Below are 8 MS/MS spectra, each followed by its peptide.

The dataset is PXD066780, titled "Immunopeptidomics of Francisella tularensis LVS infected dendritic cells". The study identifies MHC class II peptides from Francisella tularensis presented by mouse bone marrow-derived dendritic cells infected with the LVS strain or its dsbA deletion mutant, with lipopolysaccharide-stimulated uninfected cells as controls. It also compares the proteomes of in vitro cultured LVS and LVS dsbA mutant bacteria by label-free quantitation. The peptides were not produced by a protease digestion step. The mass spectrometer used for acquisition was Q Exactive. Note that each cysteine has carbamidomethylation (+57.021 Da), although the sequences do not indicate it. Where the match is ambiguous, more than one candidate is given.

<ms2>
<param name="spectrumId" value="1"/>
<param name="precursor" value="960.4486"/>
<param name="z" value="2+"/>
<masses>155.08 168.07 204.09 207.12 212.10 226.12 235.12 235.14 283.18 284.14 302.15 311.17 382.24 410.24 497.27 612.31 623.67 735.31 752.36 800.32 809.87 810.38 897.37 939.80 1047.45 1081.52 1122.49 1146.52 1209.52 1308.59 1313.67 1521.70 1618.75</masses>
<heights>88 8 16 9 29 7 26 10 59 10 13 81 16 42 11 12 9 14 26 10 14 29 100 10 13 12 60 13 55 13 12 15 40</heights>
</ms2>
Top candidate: GPFPGGVVSPQPHSSYYSG
Confidence: fairly high, 90%
Not ruled out: none found
Precursor error: -1.2 ppm
Cleavages seen: 8 of 18
Peak assignments:
| m/z | ion |
|---|---|
| 897.37 | y8 |
| 155.08 | b2 |
| 311.17 | internal PGGV |
| 1122.49 | y10 |
| 1209.52 | y11 |
| 410.24 | internal PGGVV |
| 1618.75 | y16 |
| 212.10 | internal PGG |
| 235.12 | internal PH |
| 1521.70 | y15 |
| 809.87 | y16^2 |
| 735.31 | internal PHSSYY |
| 302.15 | b3 |
| 1308.59 | y12 |
| 612.31 | b7 |
| 497.27 | internal PGGVVS |
| 284.14 | b3-H2O |
| 800.32 | y7 |
| 207.12 | internal PH-CO |
| 226.12 | internal PQ |

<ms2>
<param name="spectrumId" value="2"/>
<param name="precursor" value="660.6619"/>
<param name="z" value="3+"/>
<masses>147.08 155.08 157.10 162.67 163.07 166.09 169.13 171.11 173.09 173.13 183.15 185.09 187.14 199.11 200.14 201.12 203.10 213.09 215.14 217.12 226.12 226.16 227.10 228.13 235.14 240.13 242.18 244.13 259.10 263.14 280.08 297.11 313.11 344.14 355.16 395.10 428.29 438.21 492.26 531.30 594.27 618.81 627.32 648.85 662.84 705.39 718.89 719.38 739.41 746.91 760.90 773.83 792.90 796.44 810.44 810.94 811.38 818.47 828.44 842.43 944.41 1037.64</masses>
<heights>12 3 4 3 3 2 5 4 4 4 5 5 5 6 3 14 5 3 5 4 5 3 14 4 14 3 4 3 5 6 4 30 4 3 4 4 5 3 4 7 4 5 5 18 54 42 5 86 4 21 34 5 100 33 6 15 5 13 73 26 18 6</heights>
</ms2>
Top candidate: AVTRSYYRGAAGALM(+15.99)VYD
Confidence: fairly high, 90%
Not ruled out: none found
Precursor error: +3.4 ppm
Cleavages seen: 6 of 17
Peak assignments:
| m/z | ion |
|---|---|
| 792.90 | b15^2 |
| 719.38 | b14^2 |
| 662.84 | b13^2 |
| 297.11 | y2 |
| 842.43 | b16^2 |
| 627.32 | b12^2 |
| 618.81 | b12-NH3^2 |
| 171.11 | b2 |

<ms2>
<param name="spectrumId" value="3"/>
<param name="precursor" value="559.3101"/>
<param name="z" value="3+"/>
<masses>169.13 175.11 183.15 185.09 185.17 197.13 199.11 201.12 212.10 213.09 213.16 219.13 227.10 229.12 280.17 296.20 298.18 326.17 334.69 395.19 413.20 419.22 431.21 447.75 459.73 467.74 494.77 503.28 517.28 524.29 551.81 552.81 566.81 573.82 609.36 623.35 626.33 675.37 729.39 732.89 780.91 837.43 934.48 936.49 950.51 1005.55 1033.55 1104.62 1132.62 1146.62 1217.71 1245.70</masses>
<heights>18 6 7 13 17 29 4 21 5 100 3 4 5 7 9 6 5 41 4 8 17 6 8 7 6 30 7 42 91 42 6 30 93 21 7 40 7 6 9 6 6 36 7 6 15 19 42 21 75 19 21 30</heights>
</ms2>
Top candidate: KFRFEEPVVLPDLS
Confidence: fairly high, 90%
Not ruled out: none found
Precursor error: +6.2 ppm
Cleavages seen: 6 of 13
Peak assignments:
| m/z | ion |
|---|---|
| 213.09 | internal PD |
| 566.81 | b9^2 |
| 517.28 | b8^2 |
| 1132.62 | b9 |
| 1033.55 | b8 |
| 326.17 | internal EPV |
| 623.35 | b10^2 |
| 837.43 | b6 |
| 467.74 | b7^2 |
| 1245.70 | b10 |
| 197.13 | internal PV |
| 201.12 | y2-H2O |
| 1217.71 | a10 |
| 1104.62 | a9 |
| 1005.55 | a8 |
| 169.13 | internal PV-CO |
| 413.20 | y4-H2O |
| 185.17 | internal VL-CO |
| 950.51 | y9-H2O |
| 185.09 | internal PD-CO |
| 729.39 | b12^2 |
| 431.21 | y4 |
| 229.12 | internal DL |
| 934.48 | b7 |
| 419.22 | b6^2 |
| 296.20 | internal PVV |
| 227.10 | internal EP |
| 199.11 | internal EP-CO |
| 219.13 | y2 |
| 213.16 | internal VL |

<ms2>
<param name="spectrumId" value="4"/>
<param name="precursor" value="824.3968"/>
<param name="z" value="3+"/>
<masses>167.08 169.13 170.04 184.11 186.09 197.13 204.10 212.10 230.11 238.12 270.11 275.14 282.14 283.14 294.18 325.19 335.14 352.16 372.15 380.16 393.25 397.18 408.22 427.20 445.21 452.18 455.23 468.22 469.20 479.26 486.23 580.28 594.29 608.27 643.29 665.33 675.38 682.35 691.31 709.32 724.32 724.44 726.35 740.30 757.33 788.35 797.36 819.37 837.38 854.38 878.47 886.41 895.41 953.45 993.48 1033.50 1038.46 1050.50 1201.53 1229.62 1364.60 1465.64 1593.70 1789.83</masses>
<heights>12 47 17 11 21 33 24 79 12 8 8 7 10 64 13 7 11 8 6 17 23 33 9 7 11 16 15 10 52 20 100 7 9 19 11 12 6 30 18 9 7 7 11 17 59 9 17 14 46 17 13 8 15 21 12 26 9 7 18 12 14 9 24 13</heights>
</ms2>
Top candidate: GPDGKGMNPPSYYTQPVPVPNANA
Confidence: high, 99%
Not ruled out: none found
Precursor error: +4.0 ppm
Cleavages seen: 14 of 23
Peak assignments:
| m/z | ion |
|---|---|
| 486.23 | y5 |
| 212.10 | internal NP |
| 283.14 | internal PNA |
| 757.33 | b8 |
| 469.20 | y5-NH3 |
| 169.13 | internal PV-CO |
| 197.13 | internal PV |
| 397.18 | internal PNAN |
| 682.35 | y7 |
| 1593.70 | b15 |
| 204.10 | y2 |
| 393.25 | internal PVPV |
| 186.09 | y2-H2O |
| 479.26 | internal PVPNA |
| 608.27 | internal PPSYY |
| 1201.53 | b12 |
| 740.30 | b8-NH3 |
| 797.36 | b15^2 |
| 854.38 | b9 |
| 455.23 | b5 |
| 895.41 | b17^2 |
| 1364.60 | b13 |
| 294.18 | internal PVP |
| 878.47 | y9 |
| 1789.83 | b17 |
| 993.48 | b19^2 |
| 665.33 | y7-NH3 |
| 230.11 | internal TQ |
| 445.21 | internal PPSY |
| 184.11 | internal NP-CO |
| 643.29 | b7 |
| 282.14 | internal PPS |
| 788.35 | b15-H2O^2 |
| 1038.46 | b11 |
| 408.22 | internal PVPN |
| 1465.64 | b14 |
| 709.32 | internal PPSYYT |
| 886.41 | b17-H2O^2 |
| 270.11 | b3 |
| 325.19 | internal QPV |
| 275.14 | y3 |
| 724.32 | b14-H2O^2 |
| 372.15 | y4-NH3 |

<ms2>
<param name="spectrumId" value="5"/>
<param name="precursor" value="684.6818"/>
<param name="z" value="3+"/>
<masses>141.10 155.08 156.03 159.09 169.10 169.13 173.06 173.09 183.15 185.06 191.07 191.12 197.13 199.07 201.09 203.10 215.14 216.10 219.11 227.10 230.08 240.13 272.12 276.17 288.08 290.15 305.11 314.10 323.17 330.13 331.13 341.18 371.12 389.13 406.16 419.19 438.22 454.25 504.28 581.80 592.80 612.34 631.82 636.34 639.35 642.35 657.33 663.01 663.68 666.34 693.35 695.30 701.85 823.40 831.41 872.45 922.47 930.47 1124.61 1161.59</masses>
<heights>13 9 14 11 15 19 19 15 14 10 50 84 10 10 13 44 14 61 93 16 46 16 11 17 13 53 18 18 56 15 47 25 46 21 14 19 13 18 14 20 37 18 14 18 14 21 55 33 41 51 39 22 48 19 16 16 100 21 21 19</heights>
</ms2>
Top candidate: FAAEEFKVPAATSAIITNDG
Confidence: high, 99%
Not ruled out: none found
Precursor error: +1.2 ppm
Cleavages seen: 11 of 19
Peak assignments:
| m/z | ion |
|---|---|
| 922.47 | b8 |
| 219.11 | b2 |
| 191.12 | a2 |
| 290.15 | b3 |
| 666.34 | b13-H2O^2 |
| 191.07 | y2 |
| 701.85 | b14-H2O^2 |
| 331.13 | internal TND |
| 341.18 | internal PAAT |
| 695.30 | b6 |
| 389.13 | y4-NH3 |
| 173.06 | y2-H2O |
| 419.19 | b4 |
| 1161.59 | b11 |
| 823.40 | b7 |
| 305.11 | y3 |
| 240.13 | internal PAA |
| 330.13 | internal AEE |
| 631.82 | b12^2 |
| 406.16 | y4 |
| 504.28 | internal EFKV |
| 288.08 | y3-NH3 |
| 272.12 | internal AAE |

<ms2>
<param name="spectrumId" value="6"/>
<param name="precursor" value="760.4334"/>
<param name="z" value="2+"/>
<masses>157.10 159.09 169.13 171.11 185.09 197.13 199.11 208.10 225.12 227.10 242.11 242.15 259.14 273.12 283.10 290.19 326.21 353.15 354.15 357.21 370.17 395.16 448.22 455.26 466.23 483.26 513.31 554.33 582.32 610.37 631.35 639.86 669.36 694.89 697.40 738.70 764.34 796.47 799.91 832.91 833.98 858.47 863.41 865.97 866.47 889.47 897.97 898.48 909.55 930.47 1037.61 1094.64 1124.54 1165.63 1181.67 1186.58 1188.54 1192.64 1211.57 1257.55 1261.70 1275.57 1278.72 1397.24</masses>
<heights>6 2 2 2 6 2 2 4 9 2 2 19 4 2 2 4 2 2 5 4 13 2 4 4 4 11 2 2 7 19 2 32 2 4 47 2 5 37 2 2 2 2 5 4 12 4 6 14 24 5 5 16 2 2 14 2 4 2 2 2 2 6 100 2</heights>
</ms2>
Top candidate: LQPSGQLVSPRPAGL
Confidence: high, 99%
Not ruled out: none found
Precursor error: +0.3 ppm
Cleavages seen: 11 of 14
Peak assignments:
| m/z | ion |
|---|---|
| 1278.72 | y13 |
| 697.40 | y7 |
| 796.47 | y8 |
| 639.86 | y13^2 |
| 909.55 | y9 |
| 610.37 | y6 |
| 242.15 | b2 |
| 1094.64 | y11 |
| 1181.67 | y12 |
| 370.17 | internal QPSG |
| 483.26 | b5 |
| 225.12 | b2-NH3 |
| 582.32 | b11^2 |
| 157.10 | internal PS-CO |
| 185.09 | internal PS |
| 1037.61 | y10 |
| 694.89 | b14^2 |
| 357.21 | y4 |
| 466.23 | b5-NH3 |
| 455.26 | a5 |
| 242.11 | internal PSG |
| 273.12 | internal SGQ |
| 171.11 | y2-H2O |
| 631.35 | y13-NH3^2 |
| 513.31 | y5 |

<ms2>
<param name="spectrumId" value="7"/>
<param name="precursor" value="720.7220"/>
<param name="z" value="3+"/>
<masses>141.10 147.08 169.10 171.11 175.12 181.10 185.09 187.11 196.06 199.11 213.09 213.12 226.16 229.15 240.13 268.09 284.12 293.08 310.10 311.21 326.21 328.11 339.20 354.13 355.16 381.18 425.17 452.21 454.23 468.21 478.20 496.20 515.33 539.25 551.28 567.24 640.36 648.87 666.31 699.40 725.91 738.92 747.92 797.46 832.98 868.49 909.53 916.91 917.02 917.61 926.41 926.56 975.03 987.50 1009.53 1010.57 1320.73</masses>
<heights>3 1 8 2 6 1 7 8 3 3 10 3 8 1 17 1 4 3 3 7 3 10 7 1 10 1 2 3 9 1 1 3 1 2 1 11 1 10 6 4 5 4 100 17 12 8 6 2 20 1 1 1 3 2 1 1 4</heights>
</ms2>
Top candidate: DPDPAAVPTPTATPSARGAVIR
Confidence: high, 99%
Not ruled out: none found
Precursor error: +4.9 ppm
Cleavages seen: 11 of 21
Peak assignments:
| m/z | ion |
|---|---|
| 747.92 | y15^2 |
| 917.02 | y19^2 |
| 240.13 | internal PAA |
| 797.46 | y16^2 |
| 832.98 | y17^2 |
| 567.24 | b6 |
| 355.16 | internal DPAA |
| 328.11 | b3 |
| 213.09 | b2 |
| 648.87 | y13^2 |
| 868.49 | y18^2 |
| 169.10 | internal PA |
| 339.20 | internal PAAV |
| 185.09 | a2 |
| 666.31 | b7 |
| 175.12 | y1 |
| 909.53 | y9-NH3 |
| 699.40 | y14^2 |
| 738.92 | y15-H2O^2 |
| 284.12 | internal DPA |
| 310.10 | b3-H2O |
| 496.20 | b5 |
| 199.11 | internal PT |
| 141.10 | internal PA-CO |
| 452.21 | internal PDPAA |
| 171.11 | internal AV |
| 425.17 | b4 |
| 539.25 | a6 |
| 640.36 | y13-NH3^2 |
| 478.20 | b5-H2O |
| 381.18 | internal PDPA |
| 515.33 | y5 |
| 551.28 | internal PDPAAV |
| 926.56 | y9 |
| 1010.57 | y10-NH3 |
| 468.21 | a5 |
| 181.10 | internal PT-H2O |

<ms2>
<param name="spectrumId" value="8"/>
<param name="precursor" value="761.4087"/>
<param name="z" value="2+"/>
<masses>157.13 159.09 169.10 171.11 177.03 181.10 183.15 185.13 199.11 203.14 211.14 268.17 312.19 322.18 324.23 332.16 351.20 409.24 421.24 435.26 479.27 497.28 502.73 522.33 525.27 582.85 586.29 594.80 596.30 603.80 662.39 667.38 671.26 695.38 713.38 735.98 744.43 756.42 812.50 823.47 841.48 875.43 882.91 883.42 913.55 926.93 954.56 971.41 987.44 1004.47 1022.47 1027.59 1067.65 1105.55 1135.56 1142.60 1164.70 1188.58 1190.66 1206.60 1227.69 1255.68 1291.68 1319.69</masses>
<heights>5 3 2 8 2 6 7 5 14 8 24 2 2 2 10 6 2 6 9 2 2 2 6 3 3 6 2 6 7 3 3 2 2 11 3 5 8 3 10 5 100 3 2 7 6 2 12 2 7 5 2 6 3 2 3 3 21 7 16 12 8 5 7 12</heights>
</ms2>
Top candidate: ALM(+15.99)YNTPRAATIIA
Confidence: high, 99%
Not ruled out: none found
Precursor error: +0.5 ppm
Cleavages seen: 8 of 13
Peak assignments:
| m/z | ion |
|---|---|
| 1190.66 | y11 |
| 1206.60 | b11 |
| 1319.69 | b12 |
| 812.50 | y8 |
| 203.14 | y2 |
| 1291.68 | a12 |
| 1188.58 | b11-H2O |
| 913.55 | y9 |
| 1027.59 | y10 |
| 594.80 | b11-H2O^2 |
| 332.16 | b3 |
| 1255.68 | b12-CH4SO |
| 157.13 | a2 |
| 185.13 | b2 |
| 603.80 | b11^2 |
| 1142.60 | b11-CH4SO |
| 1105.55 | b10 |
| 268.17 | b3-CH4SO |
| 497.28 | internal PRAAT |